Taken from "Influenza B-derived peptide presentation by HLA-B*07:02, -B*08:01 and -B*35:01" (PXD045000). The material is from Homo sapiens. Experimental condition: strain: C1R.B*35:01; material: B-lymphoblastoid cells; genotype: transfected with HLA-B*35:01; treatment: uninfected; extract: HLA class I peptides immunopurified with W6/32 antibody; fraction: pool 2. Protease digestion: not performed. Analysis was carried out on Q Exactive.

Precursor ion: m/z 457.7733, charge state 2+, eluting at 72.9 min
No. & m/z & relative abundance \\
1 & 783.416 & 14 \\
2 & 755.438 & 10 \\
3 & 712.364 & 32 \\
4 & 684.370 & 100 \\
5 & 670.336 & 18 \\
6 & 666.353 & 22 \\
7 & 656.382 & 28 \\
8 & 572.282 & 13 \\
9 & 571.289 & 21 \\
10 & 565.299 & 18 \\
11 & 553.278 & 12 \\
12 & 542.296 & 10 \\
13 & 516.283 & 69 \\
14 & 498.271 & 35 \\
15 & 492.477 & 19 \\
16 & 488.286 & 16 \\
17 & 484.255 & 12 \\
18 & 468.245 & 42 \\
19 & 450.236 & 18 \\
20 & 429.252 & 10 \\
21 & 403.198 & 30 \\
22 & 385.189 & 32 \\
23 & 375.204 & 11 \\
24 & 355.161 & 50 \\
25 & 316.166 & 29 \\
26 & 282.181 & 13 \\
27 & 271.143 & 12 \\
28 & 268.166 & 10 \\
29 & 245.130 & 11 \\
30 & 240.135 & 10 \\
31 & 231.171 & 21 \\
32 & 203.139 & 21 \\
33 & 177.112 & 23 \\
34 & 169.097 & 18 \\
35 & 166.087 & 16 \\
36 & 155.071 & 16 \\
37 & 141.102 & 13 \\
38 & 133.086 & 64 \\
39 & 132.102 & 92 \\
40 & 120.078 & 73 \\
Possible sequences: {"LPASFPAVL": 0.85, "none of these": 0.15}
PTMs: none
Formula: C45H71N9O11
Theoretical neutral mass: 913.5273 Da
Share of listed intensity explained: 43%
Bond coverage: 4 of 8
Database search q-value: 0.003
Taxon: Homo sapiens
Neutral mass: 913.532 Da
Fragment ions: 132.102 y1, 231.171 y2, 282.181 b3, 516.283 b5, 684.370 b7, 498.271 b5-H2O, 488.286 a5, 656.382 a7, 268.166 int PAV, 316.166 int FPA, 403.198 int PASF, 571.289 int PASFPA